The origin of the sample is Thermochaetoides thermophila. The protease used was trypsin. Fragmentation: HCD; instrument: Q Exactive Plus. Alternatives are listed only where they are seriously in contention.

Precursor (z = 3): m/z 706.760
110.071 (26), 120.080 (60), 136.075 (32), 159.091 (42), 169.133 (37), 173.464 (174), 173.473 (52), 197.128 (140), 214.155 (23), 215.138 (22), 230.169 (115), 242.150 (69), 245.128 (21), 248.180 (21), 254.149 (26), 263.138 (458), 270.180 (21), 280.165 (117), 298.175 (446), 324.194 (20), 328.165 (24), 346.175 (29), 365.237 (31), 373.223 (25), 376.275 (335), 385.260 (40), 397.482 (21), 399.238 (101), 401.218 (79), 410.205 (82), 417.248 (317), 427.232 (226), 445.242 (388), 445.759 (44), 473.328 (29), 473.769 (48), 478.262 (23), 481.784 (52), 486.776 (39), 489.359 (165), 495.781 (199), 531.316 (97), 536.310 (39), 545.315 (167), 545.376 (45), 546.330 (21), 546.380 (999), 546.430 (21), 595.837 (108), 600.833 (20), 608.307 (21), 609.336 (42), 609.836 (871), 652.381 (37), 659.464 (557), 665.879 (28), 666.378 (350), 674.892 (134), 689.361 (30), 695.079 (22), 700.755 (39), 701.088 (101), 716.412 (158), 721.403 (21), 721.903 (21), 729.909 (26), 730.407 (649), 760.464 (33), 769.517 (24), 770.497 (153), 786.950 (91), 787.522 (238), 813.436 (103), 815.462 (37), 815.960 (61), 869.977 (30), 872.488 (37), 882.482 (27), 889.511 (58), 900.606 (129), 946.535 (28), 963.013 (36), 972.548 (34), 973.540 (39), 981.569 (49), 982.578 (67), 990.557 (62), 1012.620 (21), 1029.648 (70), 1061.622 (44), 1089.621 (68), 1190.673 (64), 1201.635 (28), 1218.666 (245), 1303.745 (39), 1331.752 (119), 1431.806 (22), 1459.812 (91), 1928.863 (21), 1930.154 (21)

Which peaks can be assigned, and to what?
y1 +K(tmt): 376.275
y2 +L: 489.359
y3 +G: 546.380
y4 +I: 659.464
y5 +Q: 787.522
y6 +L: 900.606
y7 +E: 1029.648
b3(2+) +(tmt)-RNF: 324.194
b4 +L: 760.464
b5 +E: 889.511
b6 +T: 990.557
b6(2+): 495.781
b7 +V: 1089.621
b7(2+): 545.315
b8 +E: 1218.666
b8(2+): 609.836
b9 +L: 1331.752
b9(2+): 666.378
b10 +Q: 1459.812
b10(2+): 730.407
b11(2+) +I: 786.950
b12(2+) +G: 815.462
y5-NH3: 770.497
y7-NH3: 1012.620
b2-NH3(2+): 242.150
b5-NH3: 872.488
b6-H2O: 972.548
b6-H2O(2+): 486.776
b7-H2O(2+): 536.310
b8-NH3: 1201.635
b8-H2O(2+): 600.833
b10-H2O(2+): 721.403
a7: 1061.622
a8: 1190.673
a10: 1431.806
prec-H2O(3+): 700.755
prec-NH3(3+): 701.088
immonium F: 120.080
whole tag: 230.169
b10-H2O(2+) isotope: 721.903
b12(2+) isotope: 815.960

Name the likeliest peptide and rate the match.
(tmt)-RNFLETVELQIGLK(tmt) [near certain, 99%]

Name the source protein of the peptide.
Ribosomal protein (CTHT_0023560, G0S4Z9, Chaetomium thermophilum), residues 26 to 39.

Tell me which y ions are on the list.
y1, y2, y3, y4, y5, y6 and y7.

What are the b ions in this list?
b3, b4, b5, b6, b7, b8, b9, b10, b11 and b12.

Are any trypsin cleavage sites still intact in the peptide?
The peptide has 1, after R1.